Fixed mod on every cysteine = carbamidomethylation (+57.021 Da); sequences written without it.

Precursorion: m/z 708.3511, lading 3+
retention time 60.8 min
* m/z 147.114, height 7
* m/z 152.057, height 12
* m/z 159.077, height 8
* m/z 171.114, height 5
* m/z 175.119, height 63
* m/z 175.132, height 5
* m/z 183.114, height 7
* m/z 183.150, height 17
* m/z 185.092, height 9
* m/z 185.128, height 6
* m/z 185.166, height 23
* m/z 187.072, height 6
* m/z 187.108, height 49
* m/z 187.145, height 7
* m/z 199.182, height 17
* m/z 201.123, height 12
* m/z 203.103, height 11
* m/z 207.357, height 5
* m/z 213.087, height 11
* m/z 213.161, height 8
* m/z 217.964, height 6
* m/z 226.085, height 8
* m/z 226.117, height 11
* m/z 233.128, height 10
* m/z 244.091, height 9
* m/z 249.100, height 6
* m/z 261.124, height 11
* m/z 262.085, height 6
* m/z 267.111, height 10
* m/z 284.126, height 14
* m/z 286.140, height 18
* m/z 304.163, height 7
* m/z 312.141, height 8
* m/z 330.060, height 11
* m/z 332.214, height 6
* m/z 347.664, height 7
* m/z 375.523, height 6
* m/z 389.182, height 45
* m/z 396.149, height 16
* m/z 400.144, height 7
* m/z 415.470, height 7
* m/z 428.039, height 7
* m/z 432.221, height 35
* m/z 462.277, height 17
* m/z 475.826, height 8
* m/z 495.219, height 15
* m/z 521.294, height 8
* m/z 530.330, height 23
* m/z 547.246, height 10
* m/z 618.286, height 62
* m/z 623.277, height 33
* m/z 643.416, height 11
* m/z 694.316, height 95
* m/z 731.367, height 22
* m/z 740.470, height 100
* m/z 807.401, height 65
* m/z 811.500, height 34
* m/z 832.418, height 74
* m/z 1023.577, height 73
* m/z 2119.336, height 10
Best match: HEEVQALLGDAQTIADQER
Posterior probability: 99%
Other contenders: n/a
Modifications: none; Elemental formula: C88H143N27O34; Calculated mass: 2122.0291 Da; Precursor mass error: +1.1 ppm; Share of listed intensity explained: 47%; Cleavages seen: 13 of 18; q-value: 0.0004; Neutral mass: 2122.031 Da; Residues whose order the peaks leave open: H1-E2, L8-Q12
Peaks accounted for:
694.316,b6
832.418,y7
807.401,b7
175.119,y1
618.286,y5
432.221,y3
623.277,b5
731.367,y6
286.140,int LGD
396.149,b3
495.219,b4
547.246,y4
267.111,b2
244.091,int DQ
312.141,b5(2+)
159.077,int DA-28
347.664,b6(2+)
304.163,y2
249.100,b2-18
187.072,int DA
185.128,int AL
171.114,int LG

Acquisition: Proteomics-type runs of Bacillus samples. Conditions of this sample: organism: Bacillus sp. Enzymatic digestion was performed using trypsin.